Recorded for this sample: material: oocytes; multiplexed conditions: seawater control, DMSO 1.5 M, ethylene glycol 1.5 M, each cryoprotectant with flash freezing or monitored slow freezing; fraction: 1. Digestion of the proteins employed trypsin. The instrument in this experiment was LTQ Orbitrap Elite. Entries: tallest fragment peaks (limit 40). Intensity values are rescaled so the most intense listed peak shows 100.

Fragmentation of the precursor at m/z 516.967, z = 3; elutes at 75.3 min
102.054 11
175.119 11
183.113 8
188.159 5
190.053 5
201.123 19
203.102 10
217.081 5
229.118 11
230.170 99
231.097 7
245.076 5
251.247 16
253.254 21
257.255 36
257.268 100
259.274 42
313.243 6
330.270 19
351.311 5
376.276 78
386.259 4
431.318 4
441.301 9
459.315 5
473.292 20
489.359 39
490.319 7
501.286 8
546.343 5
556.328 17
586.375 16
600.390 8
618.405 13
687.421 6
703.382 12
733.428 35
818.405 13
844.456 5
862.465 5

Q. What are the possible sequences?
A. LDK[+229.1629]TEDELK[+229.1629] (confidence 99%)

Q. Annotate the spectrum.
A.
immonium E	102.054
a2	201.123
b2	229.118
tag ion	230.170
y1	376.276
y2	489.359
b3	586.375
y3-H2O	600.390
y3	618.405
b4	687.421
internal DK[+229.1629]TE	703.382
y4	733.428
y5-H2O	844.456
y5	862.465